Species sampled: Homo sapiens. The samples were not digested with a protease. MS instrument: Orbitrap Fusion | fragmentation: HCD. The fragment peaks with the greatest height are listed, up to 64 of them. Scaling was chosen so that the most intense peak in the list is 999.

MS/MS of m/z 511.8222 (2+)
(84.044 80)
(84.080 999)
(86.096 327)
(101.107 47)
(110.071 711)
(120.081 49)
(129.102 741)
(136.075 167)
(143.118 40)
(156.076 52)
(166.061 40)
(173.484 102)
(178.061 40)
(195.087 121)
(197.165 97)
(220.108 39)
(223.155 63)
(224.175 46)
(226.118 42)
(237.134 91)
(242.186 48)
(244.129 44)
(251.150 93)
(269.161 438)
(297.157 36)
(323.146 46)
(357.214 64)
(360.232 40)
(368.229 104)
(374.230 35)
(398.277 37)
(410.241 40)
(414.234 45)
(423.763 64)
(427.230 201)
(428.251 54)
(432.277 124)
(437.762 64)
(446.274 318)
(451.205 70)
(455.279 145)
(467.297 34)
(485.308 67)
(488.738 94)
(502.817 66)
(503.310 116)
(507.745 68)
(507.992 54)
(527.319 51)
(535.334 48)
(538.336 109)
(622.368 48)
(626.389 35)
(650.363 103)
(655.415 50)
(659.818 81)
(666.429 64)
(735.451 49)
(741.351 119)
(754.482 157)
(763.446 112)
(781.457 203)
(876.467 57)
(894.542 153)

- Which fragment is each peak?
  - 84.080: immonium K-NH3
- 86.096: immonium L/I
- 101.107: a1
- 110.071: immonium H
- 224.175: b2-H2O
- 237.134: int(VH)
- 242.186: b2
- 244.129: int(DK)
- 251.150: y2-H2O
- 269.161: y2
- 357.214: b3
- 368.229: y3
- 398.277: int(KAVV)
- 414.234: int(DKAV)
- 428.251: int(LDKA)
- 437.762: b8-NH3(2+)
- 446.274: b8(2+)
- 467.297: y4
- 485.308: b4
- 502.817: precursor-H2O(2+)
- 503.310: precursor-NH3(2+)
- 538.336: y5
- 655.415: b6
- 666.429: y6
- 754.482: b7
- 763.446: y7-H2O
- 781.457: y7
- 894.542: y8

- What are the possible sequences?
  KLDKAVVHL
Match confidence: 99%